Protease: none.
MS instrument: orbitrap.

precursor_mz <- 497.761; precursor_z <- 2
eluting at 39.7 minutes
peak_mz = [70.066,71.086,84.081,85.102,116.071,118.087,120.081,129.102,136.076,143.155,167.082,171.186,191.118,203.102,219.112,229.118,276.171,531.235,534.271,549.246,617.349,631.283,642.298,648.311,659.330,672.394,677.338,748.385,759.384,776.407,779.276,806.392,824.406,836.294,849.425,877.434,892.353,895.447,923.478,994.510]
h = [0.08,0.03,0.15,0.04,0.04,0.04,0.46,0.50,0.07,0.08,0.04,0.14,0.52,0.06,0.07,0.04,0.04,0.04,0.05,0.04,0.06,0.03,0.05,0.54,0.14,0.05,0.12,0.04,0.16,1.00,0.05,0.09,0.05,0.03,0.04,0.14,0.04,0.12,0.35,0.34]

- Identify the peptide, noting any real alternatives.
  AFKNRMEV (0.99)

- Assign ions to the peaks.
  776.41: y6; 648.31: y5; 191.12: a2; 120.08: imm(F); 923.48: y7; 994.51: precursor; 759.38: y6-NH3; 84.08: imm(K-NH3); 877.43: b7; 219.11: b2; 617.35: b5; 534.27: y4; 748.39: b6; 531.24: internal NRME; 229.12: y2-H2O; 118.09: y1; 276.17: internal FK; 631.28: y5-NH3

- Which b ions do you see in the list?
  b2, b5, b6 and b7.